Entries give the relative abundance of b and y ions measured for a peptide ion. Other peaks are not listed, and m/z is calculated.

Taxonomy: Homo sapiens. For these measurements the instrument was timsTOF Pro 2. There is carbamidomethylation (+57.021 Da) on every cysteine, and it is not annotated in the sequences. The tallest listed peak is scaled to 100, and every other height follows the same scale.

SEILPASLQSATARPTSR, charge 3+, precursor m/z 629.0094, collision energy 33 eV
217.08	86	b(2)
330.17	37	b(3)
443.25	48	b(4)
637.84	9	y(12)^2
673.36	22	y(13)^2
713.39	50	b(14)^2
721.89	100	y(14)^2
778.43	56	y(15)^2
834.97	3	y(16)^2
939.51	25	b(9)

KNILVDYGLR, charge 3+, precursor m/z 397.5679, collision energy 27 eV
243.15	58	b(2)
345.22	36	y(3)
356.23	59	b(3)
469.31	35	b(4)
508.29	72	y(4)
623.31	100	y(5)
683.41	50	b(6)
722.38	17	y(6)

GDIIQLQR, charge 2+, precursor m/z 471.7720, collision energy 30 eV
286.14	23	b(3)
303.18	20	y(2)
416.26	42	y(3)
527.28	45	b(5)
544.32	76	y(4)
640.37	21	b(6)
657.40	100	y(5)
770.49	25	y(6)

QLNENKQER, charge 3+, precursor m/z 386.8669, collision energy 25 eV
304.16	43	y(2)
428.22	72	b(7)^2
432.22	85	y(3)
459.23	96	y(7)^2
560.32	100	y(4)
803.40	46	y(6)

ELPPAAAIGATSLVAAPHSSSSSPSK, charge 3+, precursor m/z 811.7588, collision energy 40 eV
331.20	17	y(3)
340.19	46	b(3)
418.23	100	y(4)
452.21	75	y(9)^2
500.74	79	y(10)^2
579.31	59	b(6)
592.29	55	y(6)
621.31	79	y(13)^2
650.35	54	b(7)
679.33	50	y(7)
766.36	50	y(8)
807.41	76	y(17)^2
835.92	46	y(18)^2
927.98	39	y(20)^2
965.01	49	b(21)^2
992.54	62	b(11)
1000.47	39	y(10)
1047.54	70	y(23)^2
1071.51	45	y(11)
1096.07	54	y(24)^2
1142.54	14	y(12)
1241.61	38	y(13)

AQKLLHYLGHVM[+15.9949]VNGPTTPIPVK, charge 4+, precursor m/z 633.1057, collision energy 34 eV
246.18	90	y(2)
328.20	49	b(3)
343.23	85	y(3)
426.76	100	y(8)^2
427.75	81	b(7)^2
441.28	84	b(4)
456.32	41	y(4)
553.37	57	y(5)
554.37	38	b(5)
581.33	70	b(10)^2
630.86	62	b(11)^2
654.42	44	y(6)
691.42	81	b(6)
704.38	42	b(12)^2
753.41	53	y(14)^2
753.92	62	b(13)^2
755.47	47	y(7)
838.46	43	y(16)^2
839.45	84	b(15)^2
852.52	58	y(8)
854.49	46	b(7)
909.54	19	y(9)
938.50	76	b(17)^2
967.57	61	b(8)
1101.61	22	y(20)^2
1122.65	35	y(11)
1161.65	48	b(10)

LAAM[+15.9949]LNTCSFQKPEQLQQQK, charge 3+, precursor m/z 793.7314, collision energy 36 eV
403.20	33	b(4)
499.77	41	y(8)^2
516.29	50	b(5)
563.81	34	y(9)^2
630.33	6	b(6)
644.37	18	y(5)
691.33	12	b(12)^2
701.38	27	y(11)^2
731.38	33	b(7)
744.89	44	y(12)^2
772.43	27	y(6)
875.43	68	y(14)^2
901.47	24	y(7)
932.45	100	y(15)^2
988.98	52	b(17)^2
989.00	21	y(16)^2
998.53	42	y(8)
1062.51	32	y(17)^2
1098.03	26	y(18)^2
1125.51	21	b(10)
1133.55	26	y(19)^2

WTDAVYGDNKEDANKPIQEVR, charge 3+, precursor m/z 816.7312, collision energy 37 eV
274.19	71	y(2)
288.13	51	b(2)
403.16	29	b(3)
474.20	71	b(4)
527.80	89	y(9)^2
531.29	40	y(4)
573.27	90	b(5)
585.32	66	y(10)^2
736.33	49	b(6)
741.43	50	y(6)
770.91	67	y(13)^2
856.93	71	y(15)^2
869.52	30	y(7)
908.38	33	b(8)
938.46	100	y(16)^2
983.56	69	y(8)
988.00	50	y(17)^2
1081.03	59	y(19)^2
1088.00	88	b(19)^2
1131.55	61	y(20)^2
1298.67	88	y(11)

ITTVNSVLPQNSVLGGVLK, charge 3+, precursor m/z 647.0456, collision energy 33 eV
556.33	100	y(11)^2
685.46	83	y(7)
715.40	56	b(7)
886.54	99	y(9)
1111.65	68	y(11)

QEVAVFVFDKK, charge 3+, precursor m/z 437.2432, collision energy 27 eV
275.21	37	y(2)
318.69	69	y(5)^2
357.18	9	b(3)
390.23	63	y(3)
428.21	36	b(4)
441.76	100	y(7)^2
527.28	43	b(5)
537.30	51	y(4)
636.37	52	y(5)
674.35	34	b(6)
783.44	53	y(6)
882.51	20	y(7)
953.55	33	y(8)